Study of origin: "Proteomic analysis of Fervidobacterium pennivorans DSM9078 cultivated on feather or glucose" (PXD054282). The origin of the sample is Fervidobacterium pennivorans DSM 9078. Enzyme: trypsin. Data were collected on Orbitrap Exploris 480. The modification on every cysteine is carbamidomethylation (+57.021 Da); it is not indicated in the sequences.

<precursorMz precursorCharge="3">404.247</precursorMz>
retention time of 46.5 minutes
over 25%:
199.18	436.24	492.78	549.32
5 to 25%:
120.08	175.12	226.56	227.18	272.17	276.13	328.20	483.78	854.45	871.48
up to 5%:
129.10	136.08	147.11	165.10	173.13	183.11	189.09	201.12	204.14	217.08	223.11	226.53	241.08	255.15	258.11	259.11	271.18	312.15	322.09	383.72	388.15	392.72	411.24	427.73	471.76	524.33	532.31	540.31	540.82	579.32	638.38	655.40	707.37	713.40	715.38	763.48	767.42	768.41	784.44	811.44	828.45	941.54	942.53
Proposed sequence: LLLSENLRPR, 0.99
Calculated mass: 1209.7194 Da
Matched intensity: 80%
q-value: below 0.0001
Protein match: Beta-galactosidase (Ferpe_0848, H9UBS1)
Protein positions: 555-564
Protein's organism: Fervidobacterium pennivorans
Fragment ions: 173.13 is int LS-28 | 175.12 is y1 | 183.11 is int LS-18 | 189.09 is int SE-28 | 199.18 is a2 | 201.12 is int LS | 217.08 is int SE | 227.18 is b2 | 255.15 is y2-17 | 271.18 is y4^2+ | 272.17 is y2 | 328.20 is y5^2+ | 383.72 is y6-18^2+ | 392.72 is y6^2+ | 411.24 is y3-17 | 427.73 is y7-17^2+ | 436.24 is y7^2+ | 483.78 is y8-18^2+ | 492.78 is y8^2+ | 524.33 is y4-17 | 540.82 is y9-17^2+ | 549.32 is y9^2+ | 638.38 is y5-17 | 655.40 is y5 | 767.42 is y6-17 | 784.44 is y6 | 854.45 is y7-17 | 871.48 is y7